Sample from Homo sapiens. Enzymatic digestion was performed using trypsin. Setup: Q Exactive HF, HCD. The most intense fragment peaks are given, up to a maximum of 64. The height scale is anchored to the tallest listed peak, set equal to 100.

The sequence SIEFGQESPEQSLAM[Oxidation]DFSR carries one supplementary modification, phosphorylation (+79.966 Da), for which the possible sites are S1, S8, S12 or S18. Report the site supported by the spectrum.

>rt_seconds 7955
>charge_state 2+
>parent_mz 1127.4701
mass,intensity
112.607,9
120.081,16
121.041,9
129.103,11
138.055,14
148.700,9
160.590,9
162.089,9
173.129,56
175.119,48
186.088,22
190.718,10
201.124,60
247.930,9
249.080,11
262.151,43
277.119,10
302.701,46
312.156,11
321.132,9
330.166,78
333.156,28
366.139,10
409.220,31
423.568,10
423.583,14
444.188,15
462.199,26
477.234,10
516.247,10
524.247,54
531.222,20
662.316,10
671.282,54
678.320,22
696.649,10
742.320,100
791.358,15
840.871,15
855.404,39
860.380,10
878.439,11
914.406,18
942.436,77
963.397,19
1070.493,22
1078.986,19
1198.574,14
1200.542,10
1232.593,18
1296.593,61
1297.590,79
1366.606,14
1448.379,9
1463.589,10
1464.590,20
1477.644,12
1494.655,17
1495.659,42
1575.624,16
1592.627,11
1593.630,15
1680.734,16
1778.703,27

For y8 at 942.436, y9 at 1070.493 and y11 at 1296.593, S8 gives a match and placement on S12 gives none. When tested against b2 at 201.124, b3 at 330.166 and b7 at 791.358, the placement at S8 holds and the placement at S1 does not. S8 accounts for y6 at 742.320, y8 at 942.436 and y11 at 1296.593, which S18 cannot do. S8 bears the modification, and the peptide is SIEFGQES[Phospho]PEQSLAM[Oxidation]DFSR.

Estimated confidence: 0.99
Peak annotations: 120.081 [imm(F)], 173.129 [a2], 175.119 [y1], 186.088 [int. GQ], 201.124 [b2], 262.151 [y2], 277.119 [int. EF], 312.156 [b3-H2O], 330.166 [b3], 333.156 [int. FGQ], 409.220 [y3], 462.199 [int. EFGQ], 477.234 [b4], 516.247 [b5-H2O], 524.247 [y4], 662.316 [b6], 671.282 [y5], 678.320 [y6-CH4SO], 742.320 [y6], 791.358 [b7], 855.404 [y7], 860.380 [b8-H3PO4], 878.439 [y8-CH4SO], 942.436 [y8], 1070.493 [y9], 1232.593 [y11-CH4SO], 1296.593 [y11], 1297.590 [y11 isotope], 1463.589 [y12], 1494.655 [y13-H3PO4], 1592.627 [y13], 1593.630 [y13 isotope]